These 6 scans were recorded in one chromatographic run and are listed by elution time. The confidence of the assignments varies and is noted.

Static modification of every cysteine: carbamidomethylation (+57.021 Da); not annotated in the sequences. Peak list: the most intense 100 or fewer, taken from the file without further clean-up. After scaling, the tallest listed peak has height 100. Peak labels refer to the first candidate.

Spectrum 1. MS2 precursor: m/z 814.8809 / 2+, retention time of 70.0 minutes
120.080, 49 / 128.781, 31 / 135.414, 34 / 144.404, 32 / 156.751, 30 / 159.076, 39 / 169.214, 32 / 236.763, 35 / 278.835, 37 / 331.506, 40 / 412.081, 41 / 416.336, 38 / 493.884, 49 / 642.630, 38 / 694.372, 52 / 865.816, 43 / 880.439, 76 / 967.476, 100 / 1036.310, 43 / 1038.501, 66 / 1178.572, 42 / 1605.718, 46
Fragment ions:
  120.08 F immonium
  159.08 b2
  694.37 y6
  880.44 y8
  967.48 y9
  1038.50 y10
Interpretation: ASGNFNASADAEALYK, 0.90

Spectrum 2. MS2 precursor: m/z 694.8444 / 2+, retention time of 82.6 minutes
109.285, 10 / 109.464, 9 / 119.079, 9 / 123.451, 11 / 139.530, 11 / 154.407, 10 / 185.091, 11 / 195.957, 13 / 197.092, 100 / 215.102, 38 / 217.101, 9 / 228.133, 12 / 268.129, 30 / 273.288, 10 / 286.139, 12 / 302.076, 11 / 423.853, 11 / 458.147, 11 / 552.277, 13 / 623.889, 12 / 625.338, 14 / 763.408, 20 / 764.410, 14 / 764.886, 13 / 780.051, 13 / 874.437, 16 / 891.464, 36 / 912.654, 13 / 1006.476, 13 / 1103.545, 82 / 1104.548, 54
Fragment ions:
  197.09 b2-H2O
  215.10 b2
  268.13 b3-H2O
  286.14 b3
  552.28 y9²⁺
  763.41 y6
  764.41 y6 M+1
  874.44 y7-NH3
  891.46 y7
  1103.55 y9
  1104.55 y9 M+1
Interpretation: (ac)-ATAPDQNVEFVR, 0.90

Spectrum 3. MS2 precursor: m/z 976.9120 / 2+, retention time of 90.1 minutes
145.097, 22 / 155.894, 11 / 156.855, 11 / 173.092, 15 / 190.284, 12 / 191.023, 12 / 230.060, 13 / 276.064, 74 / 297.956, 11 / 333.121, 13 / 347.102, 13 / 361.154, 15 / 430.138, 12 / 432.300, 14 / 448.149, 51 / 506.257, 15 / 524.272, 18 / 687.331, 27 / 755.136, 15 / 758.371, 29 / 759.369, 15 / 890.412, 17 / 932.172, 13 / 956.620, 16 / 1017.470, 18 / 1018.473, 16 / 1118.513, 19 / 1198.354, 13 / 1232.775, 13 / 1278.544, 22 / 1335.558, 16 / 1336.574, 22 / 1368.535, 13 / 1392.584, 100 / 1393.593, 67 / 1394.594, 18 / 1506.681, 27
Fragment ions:
  145.10 a2
  173.09 b2
  276.06 internal CD
  333.12 b3
  347.10 internal ACD
  361.15 internal TGAM
  430.14 b4-H2O
  448.15 b4
  506.26 y4-H2O
  524.27 y4
  687.33 y5
  758.37 y6
  759.37 y6 M+1
  1017.47 y9
  1018.47 y9 M+1
  1118.51 y10
  1278.54 y11
  1335.56 y12
  1392.58 y13
  1393.59 y13 M+1
  1394.59 y13 M+2
Interpretation: TACDIGGCTGAMAYEFTK, 0.99

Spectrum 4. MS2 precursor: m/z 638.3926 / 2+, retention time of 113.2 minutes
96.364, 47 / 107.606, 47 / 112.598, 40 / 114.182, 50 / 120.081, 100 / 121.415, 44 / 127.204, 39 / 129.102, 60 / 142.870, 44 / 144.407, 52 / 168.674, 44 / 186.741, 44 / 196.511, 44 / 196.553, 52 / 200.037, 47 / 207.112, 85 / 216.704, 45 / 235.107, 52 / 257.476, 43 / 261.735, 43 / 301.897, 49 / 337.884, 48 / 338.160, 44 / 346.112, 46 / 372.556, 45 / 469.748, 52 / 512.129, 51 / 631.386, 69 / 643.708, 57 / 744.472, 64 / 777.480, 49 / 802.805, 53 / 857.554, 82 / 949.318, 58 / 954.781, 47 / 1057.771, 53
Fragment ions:
  120.08 F immonium
  129.10 y1-H2O
  207.11 a2
  235.11 b2
  631.39 y5
  744.47 y6
  857.55 y7
Interpretation: SFLALIQSIRK, 0.90

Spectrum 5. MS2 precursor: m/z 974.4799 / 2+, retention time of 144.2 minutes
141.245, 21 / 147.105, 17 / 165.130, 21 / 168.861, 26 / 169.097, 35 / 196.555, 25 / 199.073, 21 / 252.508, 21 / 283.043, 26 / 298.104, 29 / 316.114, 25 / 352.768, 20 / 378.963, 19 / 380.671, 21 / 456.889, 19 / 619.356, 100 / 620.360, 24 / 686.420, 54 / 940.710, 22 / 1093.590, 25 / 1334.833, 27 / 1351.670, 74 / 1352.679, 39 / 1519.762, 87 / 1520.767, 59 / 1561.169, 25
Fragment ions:
  169.10 internal PA
  298.10 b3-H2O
  316.11 b3
  619.36 y5
  620.36 y5 M+1
  1351.67 y11
  1352.68 y11 M+1
  1519.76 y13
  1520.77 y13 M+1
Interpretation: EEGLPAPELFMDPLYAR, 0.90

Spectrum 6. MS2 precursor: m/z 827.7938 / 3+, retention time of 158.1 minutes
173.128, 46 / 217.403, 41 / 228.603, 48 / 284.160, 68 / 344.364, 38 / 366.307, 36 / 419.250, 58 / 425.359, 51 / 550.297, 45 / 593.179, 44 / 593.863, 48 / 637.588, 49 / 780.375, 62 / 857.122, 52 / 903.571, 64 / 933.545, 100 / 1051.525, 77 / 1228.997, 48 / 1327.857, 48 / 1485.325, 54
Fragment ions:
  284.16 b3
  780.38 y7
  1051.53 y10
Interpretation: SPVPVLPLVINGLMSALGCMATLK, 0.60

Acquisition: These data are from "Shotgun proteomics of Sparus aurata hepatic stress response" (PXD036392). Organism(s): Sparus aurata. Recorded for this sample: material: liver; trial: net handling; time: 45 days. Digest: trypsin. Spectra were acquired on Q Exactive.